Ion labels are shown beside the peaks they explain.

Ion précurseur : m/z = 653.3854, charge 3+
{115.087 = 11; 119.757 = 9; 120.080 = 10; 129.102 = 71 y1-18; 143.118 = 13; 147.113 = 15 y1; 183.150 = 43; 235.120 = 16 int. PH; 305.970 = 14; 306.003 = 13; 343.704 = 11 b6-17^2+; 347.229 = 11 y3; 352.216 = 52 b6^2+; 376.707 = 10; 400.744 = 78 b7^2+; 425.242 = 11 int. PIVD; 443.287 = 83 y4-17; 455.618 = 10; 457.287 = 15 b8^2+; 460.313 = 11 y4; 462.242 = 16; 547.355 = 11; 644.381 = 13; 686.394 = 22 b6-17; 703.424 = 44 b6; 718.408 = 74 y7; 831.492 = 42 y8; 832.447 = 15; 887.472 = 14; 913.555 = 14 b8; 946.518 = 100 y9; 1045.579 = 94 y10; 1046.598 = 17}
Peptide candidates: {"KLPHINPIVDLGNSISLK": 0.99}
Modified residues: none
Calculated monoisotopic mass: 1957.1360 Da
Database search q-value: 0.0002
Protein match: Phenylalanyl-tRNA synthetase beta chain (CD630_17640, Q186X2)
Residues the ladder does not order: K1-N6, G12-S14, S16-L17

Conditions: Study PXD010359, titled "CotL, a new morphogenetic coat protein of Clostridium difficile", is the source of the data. The sample material stems from Clostridioides difficile 630. Experimental condition: strain: 630; material: spores; extract: total spore proteins, urea 8 M. Enzymatic digestion was performed using trypsin. The instrument in this experiment was Q Exactive HF; ions were fragmented by HCD.